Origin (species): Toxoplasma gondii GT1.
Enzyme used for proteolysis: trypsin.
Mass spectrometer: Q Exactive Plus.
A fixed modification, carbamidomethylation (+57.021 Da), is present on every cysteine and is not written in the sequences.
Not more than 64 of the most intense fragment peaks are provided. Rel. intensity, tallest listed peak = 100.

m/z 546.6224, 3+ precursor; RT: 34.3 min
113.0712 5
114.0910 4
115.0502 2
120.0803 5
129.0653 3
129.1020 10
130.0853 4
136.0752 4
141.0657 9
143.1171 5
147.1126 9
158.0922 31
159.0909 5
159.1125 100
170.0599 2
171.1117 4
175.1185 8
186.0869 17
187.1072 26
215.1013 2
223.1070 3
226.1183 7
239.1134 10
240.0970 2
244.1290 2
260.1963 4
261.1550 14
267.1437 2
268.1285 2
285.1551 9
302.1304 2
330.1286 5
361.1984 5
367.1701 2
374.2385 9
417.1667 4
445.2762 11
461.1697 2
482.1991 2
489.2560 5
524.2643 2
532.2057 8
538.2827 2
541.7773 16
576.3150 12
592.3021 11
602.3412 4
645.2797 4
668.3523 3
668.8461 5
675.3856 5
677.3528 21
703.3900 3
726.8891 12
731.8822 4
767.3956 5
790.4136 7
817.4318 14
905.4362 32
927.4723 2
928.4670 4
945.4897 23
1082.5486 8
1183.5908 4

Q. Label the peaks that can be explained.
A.
a2: 158.0922
Imm-W: 159.0909
y1: 175.1185
b2: 186.0869
b3-H2O: 267.1437
b3-NH3: 268.1285
b3: 285.1551
y2: 361.1984
int(THQ): 367.1701
y3: 489.2560
y8(2+): 541.7773
y9(2+): 592.3021
y4: 602.3412
y11-H2O(2+): 668.3523
y11-NH3(2+): 668.8461
y11(2+): 677.3528
y5: 703.3900
y12(2+): 726.8891
y6: 817.4318
y7-H2O: 927.4723
y7-NH3: 928.4670
y7: 945.4897
y8: 1082.5486
y9: 1183.5908

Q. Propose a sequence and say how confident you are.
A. NAVGITHQNTLQWR 99%
Probable second peptide in the scan: SVDDVMALNK/2 at m/z 546.27, with y1 147.1126, b2 187.1072, y2 261.1550, y3 374.2385, y4 445.2762, y5 576.3150, y6 675.3856, y7 790.4136, y8 905.4362